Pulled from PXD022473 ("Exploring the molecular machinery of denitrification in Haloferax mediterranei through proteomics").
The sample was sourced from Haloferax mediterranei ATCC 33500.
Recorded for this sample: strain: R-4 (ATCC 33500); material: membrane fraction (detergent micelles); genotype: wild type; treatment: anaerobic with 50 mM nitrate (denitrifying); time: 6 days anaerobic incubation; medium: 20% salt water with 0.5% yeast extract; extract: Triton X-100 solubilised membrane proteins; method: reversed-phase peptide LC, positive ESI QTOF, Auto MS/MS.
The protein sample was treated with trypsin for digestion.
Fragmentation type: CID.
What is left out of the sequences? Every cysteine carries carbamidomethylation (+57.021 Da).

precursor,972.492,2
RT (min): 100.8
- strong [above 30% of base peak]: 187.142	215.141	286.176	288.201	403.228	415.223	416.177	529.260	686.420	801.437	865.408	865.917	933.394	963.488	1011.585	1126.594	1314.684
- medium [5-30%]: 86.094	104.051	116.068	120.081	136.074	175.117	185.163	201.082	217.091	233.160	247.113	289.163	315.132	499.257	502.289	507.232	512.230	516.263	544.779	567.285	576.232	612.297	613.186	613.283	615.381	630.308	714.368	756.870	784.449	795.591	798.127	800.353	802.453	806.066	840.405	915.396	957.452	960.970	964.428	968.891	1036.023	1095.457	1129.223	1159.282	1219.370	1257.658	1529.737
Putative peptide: TLAENTGMDPIDALVDLR
Match probability: 0.99
Mods: none; Formula: C82H138N22O30S; Calculated monoisotopic mass: 1942.9670 Da; Bond coverage: 15 of 17; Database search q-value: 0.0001; Precursor neutral mass: 1942.969 Da; Stretches of unproven order: T1-L2, P10-I11
Annotation: {"imm. L/I": 86.09, "imm. M": 104.05, "y1": 175.12, "a2": 187.14, "b2": 215.14, "b3": 286.18, "y2": 288.20, "internal AEN": 315.13, "y3": 403.23, "b4": 415.22, "internal AENT": 416.18, "y4": 502.29, "b5-17": 512.23, "b5": 529.26, "b6-18": 612.30, "b6-17": 613.28, "y5": 615.38, "b6": 630.31, "y6": 686.42, "y14-17^2": 756.87, "b8-18": 800.35, "y7": 801.44, "b9-18": 915.40, "b9": 933.39, "precursor-18^2": 963.49, "y9": 1011.59, "y10": 1126.59, "y11": 1257.66, "y12": 1314.68, "y14": 1529.74}